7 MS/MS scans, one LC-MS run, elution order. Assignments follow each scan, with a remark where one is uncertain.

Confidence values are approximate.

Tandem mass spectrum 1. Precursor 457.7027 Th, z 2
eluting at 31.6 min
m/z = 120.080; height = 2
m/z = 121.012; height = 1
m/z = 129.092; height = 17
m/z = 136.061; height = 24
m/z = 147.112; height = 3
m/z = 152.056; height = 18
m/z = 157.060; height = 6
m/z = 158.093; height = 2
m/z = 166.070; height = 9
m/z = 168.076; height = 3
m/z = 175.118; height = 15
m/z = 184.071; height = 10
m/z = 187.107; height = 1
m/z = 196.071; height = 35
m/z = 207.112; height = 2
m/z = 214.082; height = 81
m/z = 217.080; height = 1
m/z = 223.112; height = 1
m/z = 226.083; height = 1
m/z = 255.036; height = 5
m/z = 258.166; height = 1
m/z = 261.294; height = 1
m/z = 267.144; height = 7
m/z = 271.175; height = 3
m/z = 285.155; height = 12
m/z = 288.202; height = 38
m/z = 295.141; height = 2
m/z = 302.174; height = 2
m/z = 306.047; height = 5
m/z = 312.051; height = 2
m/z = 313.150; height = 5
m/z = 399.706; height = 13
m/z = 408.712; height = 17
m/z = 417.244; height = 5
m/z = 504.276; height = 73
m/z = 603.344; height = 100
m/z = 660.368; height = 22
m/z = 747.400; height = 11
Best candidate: S[+79.9663]SGVSEIR
Certainty: strong
Could also be: SS[+79.9663]GVSEIR [very weak]
Precursor error: +0.2 ppm | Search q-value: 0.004
Fragment matches, taking the likeliest candidate:
m/z = 120.080; height = 2; label = unknown
m/z = 121.012; height = 1; label = unknown
m/z = 129.092; height = 17; label = unknown
m/z = 136.061; height = 24; label = unknown
m/z = 147.112; height = 3; label = unknown
m/z = 152.056; height = 18; label = unknown
m/z = 157.060; height = 6; label = b2-H3PO4
m/z = 158.093; height = 2; label = y1-NH3
m/z = 166.070; height = 9; label = unknown
m/z = 168.076; height = 3; label = unknown
m/z = 175.118; height = 15; label = y1
m/z = 184.071; height = 10; label = unknown
m/z = 187.107; height = 1; label = VS internal
m/z = 196.071; height = 35; label = unknown
m/z = 207.112; height = 2; label = unknown
m/z = 214.082; height = 81; label = b3-H3PO4
m/z = 217.080; height = 1; label = SE internal
m/z = 223.112; height = 1; label = unknown
m/z = 226.083; height = 1; label = unknown
m/z = 255.036; height = 5; label = b2
m/z = 258.166; height = 1; label = unknown
m/z = 261.294; height = 1; label = unknown
m/z = 267.144; height = 7; label = unknown
m/z = 271.175; height = 3; label = y2-NH3
m/z = 285.155; height = 12; label = unknown
m/z = 288.202; height = 38; label = y2
m/z = 295.141; height = 2; label = unknown
m/z = 302.174; height = 2; label = y5²⁺
m/z = 306.047; height = 5; label = unknown
m/z = 312.051; height = 2; label = unknown
m/z = 313.150; height = 5; label = b4-H3PO4
m/z = 399.706; height = 13; label = unknown
m/z = 408.712; height = 17; label = precursor-H3PO4²⁺
m/z = 417.244; height = 5; label = y3
m/z = 504.276; height = 73; label = y4
m/z = 603.344; height = 100; label = y5
m/z = 660.368; height = 22; label = y6
m/z = 747.400; height = 11; label = y7

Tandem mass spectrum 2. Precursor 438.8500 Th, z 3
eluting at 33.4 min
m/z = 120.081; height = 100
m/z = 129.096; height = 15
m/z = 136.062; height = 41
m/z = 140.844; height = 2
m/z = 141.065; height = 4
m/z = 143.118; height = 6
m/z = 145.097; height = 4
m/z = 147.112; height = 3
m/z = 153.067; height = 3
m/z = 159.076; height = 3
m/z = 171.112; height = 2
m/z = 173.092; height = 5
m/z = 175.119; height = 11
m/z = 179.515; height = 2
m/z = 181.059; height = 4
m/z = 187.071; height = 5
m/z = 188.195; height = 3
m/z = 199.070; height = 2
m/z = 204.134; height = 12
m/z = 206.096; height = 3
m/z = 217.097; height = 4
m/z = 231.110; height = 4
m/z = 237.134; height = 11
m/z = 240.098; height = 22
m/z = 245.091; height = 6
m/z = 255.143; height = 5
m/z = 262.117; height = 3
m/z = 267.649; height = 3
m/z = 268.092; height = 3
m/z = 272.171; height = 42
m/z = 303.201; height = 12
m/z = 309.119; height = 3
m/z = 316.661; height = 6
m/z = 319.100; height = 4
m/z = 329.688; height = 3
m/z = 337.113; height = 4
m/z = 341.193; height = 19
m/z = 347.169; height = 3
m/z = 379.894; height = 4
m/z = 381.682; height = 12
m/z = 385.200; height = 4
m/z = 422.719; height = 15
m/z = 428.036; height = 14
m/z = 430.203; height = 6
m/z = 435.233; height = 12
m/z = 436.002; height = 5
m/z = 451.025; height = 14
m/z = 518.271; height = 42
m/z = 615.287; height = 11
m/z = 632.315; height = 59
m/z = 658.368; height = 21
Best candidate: ES[+79.9663]SSGEAFHVGK
Certainty: very weak
Could also be: ESS[+79.9663]SGEAFHVGK [very weak]; ESSS[+79.9663]GEAFHVGK [very weak]
Fragment matches, taking the likeliest candidate:
m/z = 120.081; height = 100; label = immonium F
m/z = 129.096; height = 15; label = unknown
m/z = 136.062; height = 41; label = unknown
m/z = 140.844; height = 2; label = unknown
m/z = 141.065; height = 4; label = unknown
m/z = 143.118; height = 6; label = unknown
m/z = 145.097; height = 4; label = unknown
m/z = 147.112; height = 3; label = y1
m/z = 153.067; height = 3; label = unknown
m/z = 159.076; height = 3; label = unknown
m/z = 171.112; height = 2; label = unknown
m/z = 173.092; height = 5; label = unknown
m/z = 175.119; height = 11; label = unknown
m/z = 179.515; height = 2; label = unknown
m/z = 181.059; height = 4; label = unknown
m/z = 187.071; height = 5; label = unknown
m/z = 188.195; height = 3; label = unknown
m/z = 199.070; height = 2; label = b2-H3PO4
m/z = 204.134; height = 12; label = y2
m/z = 206.096; height = 3; label = unknown
m/z = 217.097; height = 4; label = unknown
m/z = 231.110; height = 4; label = unknown
m/z = 237.134; height = 11; label = unknown
m/z = 240.098; height = 22; label = unknown
m/z = 245.091; height = 6; label = unknown
m/z = 255.143; height = 5; label = unknown
m/z = 262.117; height = 3; label = unknown
m/z = 267.649; height = 3; label = unknown
m/z = 268.092; height = 3; label = unknown
m/z = 272.171; height = 42; label = unknown
m/z = 303.201; height = 12; label = y3
m/z = 309.119; height = 3; label = unknown
m/z = 316.661; height = 6; label = unknown
m/z = 319.100; height = 4; label = unknown
m/z = 329.688; height = 3; label = y6²⁺
m/z = 337.113; height = 4; label = unknown
m/z = 341.193; height = 19; label = unknown
m/z = 347.169; height = 3; label = unknown
m/z = 379.894; height = 4; label = unknown
m/z = 381.682; height = 12; label = unknown
m/z = 385.200; height = 4; label = y7-H2O²⁺
m/z = 422.719; height = 15; label = y8²⁺
m/z = 428.036; height = 14; label = unknown
m/z = 430.203; height = 6; label = unknown
m/z = 435.233; height = 12; label = unknown
m/z = 436.002; height = 5; label = unknown
m/z = 451.025; height = 14; label = unknown
m/z = 518.271; height = 42; label = unknown
m/z = 615.287; height = 11; label = unknown
m/z = 632.315; height = 59; label = unknown
m/z = 658.368; height = 21; label = y6

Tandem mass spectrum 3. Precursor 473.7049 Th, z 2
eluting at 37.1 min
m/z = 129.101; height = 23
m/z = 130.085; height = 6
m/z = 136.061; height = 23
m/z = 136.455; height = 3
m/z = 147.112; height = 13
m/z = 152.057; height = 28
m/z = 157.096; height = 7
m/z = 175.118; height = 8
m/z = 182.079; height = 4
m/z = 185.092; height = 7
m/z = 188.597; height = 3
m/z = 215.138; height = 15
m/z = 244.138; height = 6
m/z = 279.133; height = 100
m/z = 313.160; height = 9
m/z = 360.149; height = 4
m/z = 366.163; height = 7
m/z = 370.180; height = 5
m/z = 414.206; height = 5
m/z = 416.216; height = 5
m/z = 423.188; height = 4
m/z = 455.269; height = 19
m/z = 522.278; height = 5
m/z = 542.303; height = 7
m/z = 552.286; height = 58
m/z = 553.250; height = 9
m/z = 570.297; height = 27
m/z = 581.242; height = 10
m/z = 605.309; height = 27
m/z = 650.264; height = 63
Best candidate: RSS[+79.9663]GISPY
Certainty: strong
Could also be: RS[+79.9663]SGISPY [very weak]
Precursor error: -0.5 ppm | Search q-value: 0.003
Fragment matches, taking the likeliest candidate:
m/z = 129.101; height = 23; label = unknown
m/z = 130.085; height = 6; label = unknown
m/z = 136.061; height = 23; label = unknown
m/z = 136.455; height = 3; label = unknown
m/z = 147.112; height = 13; label = unknown
m/z = 152.057; height = 28; label = unknown
m/z = 157.096; height = 7; label = SP-CO internal
m/z = 175.118; height = 8; label = unknown
m/z = 182.079; height = 4; label = y1
m/z = 185.092; height = 7; label = SP internal
m/z = 188.597; height = 3; label = unknown
m/z = 215.138; height = 15; label = unknown
m/z = 244.138; height = 6; label = b2
m/z = 279.133; height = 100; label = y2
m/z = 313.160; height = 9; label = b3-H3PO4
m/z = 360.149; height = 4; label = unknown
m/z = 366.163; height = 7; label = y3
m/z = 370.180; height = 5; label = b4-H3PO4
m/z = 414.206; height = 5; label = unknown
m/z = 416.216; height = 5; label = unknown
m/z = 423.188; height = 4; label = unknown
m/z = 455.269; height = 19; label = unknown
m/z = 522.278; height = 5; label = unknown
m/z = 542.303; height = 7; label = unknown
m/z = 552.286; height = 58; label = unknown
m/z = 553.250; height = 9; label = unknown
m/z = 570.297; height = 27; label = b6-H3PO4
m/z = 581.242; height = 10; label = b5
m/z = 605.309; height = 27; label = unknown
m/z = 650.264; height = 63; label = b6-H2O

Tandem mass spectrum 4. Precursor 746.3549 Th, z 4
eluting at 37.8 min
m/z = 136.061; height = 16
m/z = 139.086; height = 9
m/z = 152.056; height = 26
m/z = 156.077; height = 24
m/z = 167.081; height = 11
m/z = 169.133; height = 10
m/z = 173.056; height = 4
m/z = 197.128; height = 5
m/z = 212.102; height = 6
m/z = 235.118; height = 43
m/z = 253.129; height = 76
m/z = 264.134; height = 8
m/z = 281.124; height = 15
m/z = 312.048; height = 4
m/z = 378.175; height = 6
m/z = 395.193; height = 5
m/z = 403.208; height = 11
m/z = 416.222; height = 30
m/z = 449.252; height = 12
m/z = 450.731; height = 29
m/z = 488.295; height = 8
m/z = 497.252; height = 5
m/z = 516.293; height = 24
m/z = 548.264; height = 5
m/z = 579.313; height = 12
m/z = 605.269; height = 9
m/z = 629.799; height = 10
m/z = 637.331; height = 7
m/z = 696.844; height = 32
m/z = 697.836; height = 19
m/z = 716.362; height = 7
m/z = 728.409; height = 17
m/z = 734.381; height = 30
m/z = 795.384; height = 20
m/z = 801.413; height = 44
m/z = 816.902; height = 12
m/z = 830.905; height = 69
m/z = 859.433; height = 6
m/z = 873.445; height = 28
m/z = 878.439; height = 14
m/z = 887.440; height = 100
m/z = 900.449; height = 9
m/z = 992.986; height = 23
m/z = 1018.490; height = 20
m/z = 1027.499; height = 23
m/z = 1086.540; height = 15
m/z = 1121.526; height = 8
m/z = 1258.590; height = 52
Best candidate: GDGPGAPRPGSTAHPPHAIPNS[+79.9663]PPSTPVPH
Certainty: strong
Precursor error: -1.0 ppm | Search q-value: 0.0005
Fragment matches:
m/z = 136.061; height = 16; label = unknown
m/z = 139.086; height = 9; label = unknown
m/z = 152.056; height = 26; label = unknown
m/z = 156.077; height = 24; label = y1
m/z = 167.081; height = 11; label = unknown
m/z = 169.133; height = 10; label = PV-CO internal
m/z = 173.056; height = 4; label = b2
m/z = 197.128; height = 5; label = PV internal
m/z = 212.102; height = 6; label = PN internal
m/z = 235.118; height = 43; label = y2-H2O
m/z = 253.129; height = 76; label = y2
m/z = 264.134; height = 8; label = unknown
m/z = 281.124; height = 15; label = unknown
m/z = 312.048; height = 4; label = unknown
m/z = 378.175; height = 6; label = unknown
m/z = 395.193; height = 5; label = unknown
m/z = 403.208; height = 11; label = AHPP internal
m/z = 416.222; height = 30; label = y8²⁺
m/z = 449.252; height = 12; label = y4
m/z = 450.731; height = 29; label = y9-H3PO4²⁺
m/z = 488.295; height = 8; label = unknown
m/z = 497.252; height = 5; label = unknown
m/z = 516.293; height = 24; label = PPHAI internal
m/z = 548.264; height = 5; label = unknown
m/z = 579.313; height = 12; label = PPSTPV internal
m/z = 605.269; height = 9; label = y11²⁺
m/z = 629.799; height = 10; label = b14²⁺
m/z = 637.331; height = 7; label = y6
m/z = 696.844; height = 32; label = unknown
m/z = 697.836; height = 19; label = unknown
m/z = 716.362; height = 7; label = unknown
m/z = 728.409; height = 17; label = unknown
m/z = 734.381; height = 30; label = y7
m/z = 795.384; height = 20; label = b17²⁺
m/z = 801.413; height = 44; label = unknown
m/z = 816.902; height = 12; label = unknown
m/z = 830.905; height = 69; label = b18²⁺
m/z = 859.433; height = 6; label = unknown
m/z = 873.445; height = 28; label = unknown
m/z = 878.439; height = 14; label = b19-H2O²⁺
m/z = 887.440; height = 100; label = b19²⁺
m/z = 900.449; height = 9; label = y9-H3PO4
m/z = 992.986; height = 23; label = b21²⁺
m/z = 1018.490; height = 20; label = unknown
m/z = 1027.499; height = 23; label = b22-H3PO4²⁺
m/z = 1086.540; height = 15; label = unknown
m/z = 1121.526; height = 8; label = b13
m/z = 1258.590; height = 52; label = b14

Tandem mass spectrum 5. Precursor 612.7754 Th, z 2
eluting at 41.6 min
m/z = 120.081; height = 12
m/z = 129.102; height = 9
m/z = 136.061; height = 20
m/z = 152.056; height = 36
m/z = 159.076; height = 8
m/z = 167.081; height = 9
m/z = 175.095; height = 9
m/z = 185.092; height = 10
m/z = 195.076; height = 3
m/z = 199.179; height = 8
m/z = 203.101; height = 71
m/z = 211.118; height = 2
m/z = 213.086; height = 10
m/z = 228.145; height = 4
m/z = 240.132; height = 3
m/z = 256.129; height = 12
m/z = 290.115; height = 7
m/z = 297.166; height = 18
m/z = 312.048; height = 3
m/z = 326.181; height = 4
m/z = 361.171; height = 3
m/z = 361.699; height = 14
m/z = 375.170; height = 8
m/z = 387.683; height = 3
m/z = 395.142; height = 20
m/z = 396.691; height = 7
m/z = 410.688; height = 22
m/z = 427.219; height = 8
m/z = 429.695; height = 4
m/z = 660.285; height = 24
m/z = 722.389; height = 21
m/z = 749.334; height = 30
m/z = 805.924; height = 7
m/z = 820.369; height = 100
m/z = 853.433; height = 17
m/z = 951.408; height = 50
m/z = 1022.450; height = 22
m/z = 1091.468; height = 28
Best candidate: ARS[+79.9663]PSVAAMASP
Certainty: very strong
Precursor error: -0.6 ppm | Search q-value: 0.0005
Fragment matches:
m/z = 120.081; height = 12; label = unknown
m/z = 129.102; height = 9; label = unknown
m/z = 136.061; height = 20; label = unknown
m/z = 152.056; height = 36; label = unknown
m/z = 159.076; height = 8; label = AS internal
m/z = 167.081; height = 9; label = unknown
m/z = 175.095; height = 9; label = unknown
m/z = 185.092; height = 10; label = y2-H2O
m/z = 195.076; height = 3; label = unknown
m/z = 199.179; height = 8; label = unknown
m/z = 203.101; height = 71; label = y2
m/z = 211.118; height = 2; label = b2-NH3
m/z = 213.086; height = 10; label = unknown
m/z = 228.145; height = 4; label = b2
m/z = 240.132; height = 3; label = unknown
m/z = 256.129; height = 12; label = y3-H2O
m/z = 290.115; height = 7; label = MAS internal
m/z = 297.166; height = 18; label = b3-H3PO4
m/z = 312.048; height = 3; label = unknown
m/z = 326.181; height = 4; label = b7-H3PO4²⁺
m/z = 361.171; height = 3; label = unknown
m/z = 361.699; height = 14; label = b8-H3PO4²⁺
m/z = 375.170; height = 8; label = b7²⁺
m/z = 387.683; height = 3; label = unknown
m/z = 395.142; height = 20; label = b3
m/z = 396.691; height = 7; label = unknown
m/z = 410.688; height = 22; label = b8²⁺
m/z = 427.219; height = 8; label = b9-H3PO4²⁺
m/z = 429.695; height = 4; label = unknown
m/z = 660.285; height = 24; label = b6-H2O
m/z = 722.389; height = 21; label = b8-H3PO4
m/z = 749.334; height = 30; label = b7
m/z = 805.924; height = 7; label = unknown
m/z = 820.369; height = 100; label = b8
m/z = 853.433; height = 17; label = b9-H3PO4
m/z = 951.408; height = 50; label = b9
m/z = 1022.450; height = 22; label = b10
m/z = 1091.468; height = 28; label = b11-H2O

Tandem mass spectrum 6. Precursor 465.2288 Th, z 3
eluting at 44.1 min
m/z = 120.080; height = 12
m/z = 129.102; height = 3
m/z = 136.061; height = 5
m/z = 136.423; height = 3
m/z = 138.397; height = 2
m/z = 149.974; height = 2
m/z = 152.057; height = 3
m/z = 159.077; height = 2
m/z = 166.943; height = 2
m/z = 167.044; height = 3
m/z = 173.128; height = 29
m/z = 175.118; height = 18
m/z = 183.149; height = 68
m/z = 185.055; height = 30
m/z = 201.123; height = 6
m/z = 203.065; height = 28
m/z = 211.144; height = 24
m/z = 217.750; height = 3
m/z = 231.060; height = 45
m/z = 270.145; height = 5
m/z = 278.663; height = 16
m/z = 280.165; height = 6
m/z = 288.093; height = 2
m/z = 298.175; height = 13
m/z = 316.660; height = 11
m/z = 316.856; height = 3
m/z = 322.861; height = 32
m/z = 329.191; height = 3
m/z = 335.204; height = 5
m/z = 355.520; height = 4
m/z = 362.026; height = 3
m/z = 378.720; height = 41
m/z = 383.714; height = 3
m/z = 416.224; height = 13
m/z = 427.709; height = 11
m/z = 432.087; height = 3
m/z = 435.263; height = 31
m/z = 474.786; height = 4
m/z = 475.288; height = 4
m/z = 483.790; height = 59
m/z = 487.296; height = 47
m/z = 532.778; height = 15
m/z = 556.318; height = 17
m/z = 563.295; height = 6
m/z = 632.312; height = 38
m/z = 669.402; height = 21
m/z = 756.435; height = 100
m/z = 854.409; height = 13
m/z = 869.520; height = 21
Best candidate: DDVPLSLS[+79.9663]PSKR
Certainty: very strong
Precursor error: -0.3 ppm
Fragment matches:
m/z = 120.080; height = 12; label = unknown
m/z = 129.102; height = 3; label = unknown
m/z = 136.061; height = 5; label = unknown
m/z = 136.423; height = 3; label = unknown
m/z = 138.397; height = 2; label = unknown
m/z = 149.974; height = 2; label = unknown
m/z = 152.057; height = 3; label = unknown
m/z = 159.077; height = 2; label = unknown
m/z = 166.943; height = 2; label = unknown
m/z = 167.044; height = 3; label = unknown
m/z = 173.128; height = 29; label = LS-CO internal
m/z = 175.118; height = 18; label = y1
m/z = 183.149; height = 68; label = PL-CO internal
m/z = 185.055; height = 30; label = unknown
m/z = 201.123; height = 6; label = LS internal
m/z = 203.065; height = 28; label = a2
m/z = 211.144; height = 24; label = PL internal
m/z = 217.750; height = 3; label = unknown
m/z = 231.060; height = 45; label = b2
m/z = 270.145; height = 5; label = unknown
m/z = 278.663; height = 16; label = y5-H3PO4²⁺
m/z = 280.165; height = 6; label = PLS-H2O internal
m/z = 288.093; height = 2; label = unknown
m/z = 298.175; height = 13; label = PLS internal
m/z = 316.660; height = 11; label = unknown
m/z = 316.856; height = 3; label = unknown
m/z = 322.861; height = 32; label = unknown
m/z = 329.191; height = 3; label = unknown
m/z = 335.204; height = 5; label = y6-H3PO4²⁺
m/z = 355.520; height = 4; label = y9³⁺
m/z = 362.026; height = 3; label = unknown
m/z = 378.720; height = 41; label = y7-H3PO4²⁺
m/z = 383.714; height = 3; label = unknown
m/z = 416.224; height = 13; label = unknown
m/z = 427.709; height = 11; label = y7²⁺
m/z = 432.087; height = 3; label = unknown
m/z = 435.263; height = 31; label = y8-H3PO4²⁺
m/z = 474.786; height = 4; label = unknown
m/z = 475.288; height = 4; label = unknown
m/z = 483.790; height = 59; label = y9-H3PO4²⁺
m/z = 487.296; height = 47; label = y4
m/z = 532.778; height = 15; label = y9²⁺
m/z = 556.318; height = 17; label = y5-H3PO4
m/z = 563.295; height = 6; label = unknown
m/z = 632.312; height = 38; label = unknown
m/z = 669.402; height = 21; label = y6-H3PO4
m/z = 756.435; height = 100; label = y7-H3PO4
m/z = 854.409; height = 13; label = y7
m/z = 869.520; height = 21; label = y8-H3PO4

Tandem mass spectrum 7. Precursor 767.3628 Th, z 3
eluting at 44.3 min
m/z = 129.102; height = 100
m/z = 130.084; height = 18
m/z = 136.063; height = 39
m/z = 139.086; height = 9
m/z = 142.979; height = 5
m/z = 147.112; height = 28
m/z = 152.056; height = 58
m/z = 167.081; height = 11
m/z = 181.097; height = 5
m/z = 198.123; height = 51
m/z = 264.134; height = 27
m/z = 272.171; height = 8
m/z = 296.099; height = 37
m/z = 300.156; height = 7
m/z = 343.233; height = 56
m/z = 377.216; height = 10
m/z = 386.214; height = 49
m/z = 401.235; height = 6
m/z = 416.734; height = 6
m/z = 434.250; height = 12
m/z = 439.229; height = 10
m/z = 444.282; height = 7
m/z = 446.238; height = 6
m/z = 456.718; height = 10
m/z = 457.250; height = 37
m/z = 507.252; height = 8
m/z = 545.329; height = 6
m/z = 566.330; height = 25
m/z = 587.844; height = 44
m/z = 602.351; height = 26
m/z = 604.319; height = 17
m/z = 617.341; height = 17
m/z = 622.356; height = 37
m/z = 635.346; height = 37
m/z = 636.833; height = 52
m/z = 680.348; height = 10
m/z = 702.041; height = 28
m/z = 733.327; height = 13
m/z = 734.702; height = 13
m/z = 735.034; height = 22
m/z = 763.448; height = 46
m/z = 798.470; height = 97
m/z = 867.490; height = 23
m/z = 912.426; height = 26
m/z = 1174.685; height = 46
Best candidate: KS[+79.9663]PSGPVKS[+79.9663]PPLS[+79.9663]PVGTTPVK
Certainty: strong
Precursor error: -0.1 ppm
Fragment matches:
m/z = 129.102; height = 100; label = y1-H2O
m/z = 130.084; height = 18; label = unknown
m/z = 136.063; height = 39; label = unknown
m/z = 139.086; height = 9; label = unknown
m/z = 142.979; height = 5; label = unknown
m/z = 147.112; height = 28; label = y1
m/z = 152.056; height = 58; label = unknown
m/z = 167.081; height = 11; label = unknown
m/z = 181.097; height = 5; label = unknown
m/z = 198.123; height = 51; label = b2-H3PO4
m/z = 264.134; height = 27; label = unknown
m/z = 272.171; height = 8; label = unknown
m/z = 296.099; height = 37; label = b2
m/z = 300.156; height = 7; label = TTP internal
m/z = 343.233; height = 56; label = y3
m/z = 377.216; height = 10; label = unknown
m/z = 386.214; height = 49; label = unknown
m/z = 401.235; height = 6; label = unknown
m/z = 416.734; height = 6; label = unknown
m/z = 434.250; height = 12; label = y9-H3PO4²⁺
m/z = 439.229; height = 10; label = b5-H3PO4
m/z = 444.282; height = 7; label = y4
m/z = 446.238; height = 6; label = unknown
m/z = 456.718; height = 10; label = unknown
m/z = 457.250; height = 37; label = unknown
m/z = 507.252; height = 8; label = unknown
m/z = 545.329; height = 6; label = y5
m/z = 566.330; height = 25; label = PSGPVK internal
m/z = 587.844; height = 44; label = y12-H3PO4²⁺
m/z = 602.351; height = 26; label = y6
m/z = 604.319; height = 17; label = unknown
m/z = 617.341; height = 17; label = unknown
m/z = 622.356; height = 37; label = unknown
m/z = 635.346; height = 37; label = b7-H3PO4
m/z = 636.833; height = 52; label = y12²⁺
m/z = 680.348; height = 10; label = unknown
m/z = 702.041; height = 28; label = unknown
m/z = 733.327; height = 13; label = b7
m/z = 734.702; height = 13; label = precursor-H3PO4³⁺
m/z = 735.034; height = 22; label = precursor-H3PO4³⁺ 13C
m/z = 763.448; height = 46; label = b8-H3PO4
m/z = 798.470; height = 97; label = y8
m/z = 867.490; height = 23; label = y9-H3PO4
m/z = 912.426; height = 26; label = unknown
m/z = 1174.685; height = 46; label = y12-H3PO4

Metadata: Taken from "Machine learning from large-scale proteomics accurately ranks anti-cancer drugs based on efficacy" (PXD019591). The analysed material came from Homo sapiens. The digesting enzyme was trypsin. The experiment used Q Exactive Plus as its mass spectrometer.